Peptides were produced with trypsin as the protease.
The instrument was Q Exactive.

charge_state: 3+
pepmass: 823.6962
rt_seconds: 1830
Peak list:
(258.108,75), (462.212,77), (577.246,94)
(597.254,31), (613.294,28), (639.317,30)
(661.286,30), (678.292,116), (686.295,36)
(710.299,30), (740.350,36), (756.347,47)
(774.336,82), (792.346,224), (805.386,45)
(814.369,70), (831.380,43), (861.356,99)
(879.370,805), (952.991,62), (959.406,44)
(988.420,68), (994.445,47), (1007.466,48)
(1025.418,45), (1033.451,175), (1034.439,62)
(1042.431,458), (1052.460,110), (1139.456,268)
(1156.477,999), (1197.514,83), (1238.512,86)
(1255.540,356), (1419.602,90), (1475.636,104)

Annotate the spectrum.
577.246 [y(5)]; 678.292 [y(6)]; 792.346 [y(7)]; 879.370 [y(8)]; 1042.431 [y(9)]; 1156.477 [y(10)]; 1255.540 [y(11)]; 1475.636 [y(13)]; 258.108 [b(3)]; 661.286 [b(7)]; 831.380 [b(9)]; 994.445 [b(10)]; 774.336 [y(7)-H2O]; 861.356 [y(8)-H2O]; 1025.418 [y(9)-NH3]; 1139.456 [y(10)-NH3]; 1238.512 [y(11)-NH3]; 756.347 [b(8)-H2O]; 1033.451 [b(11)-H2O]; 1034.439 [b(11)-NH3]; 1197.514 [b(12)-NH3]

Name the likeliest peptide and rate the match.
DAATNTSLGYGYVNYSNTDDAEK
How sure: 99%

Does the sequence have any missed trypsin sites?
None.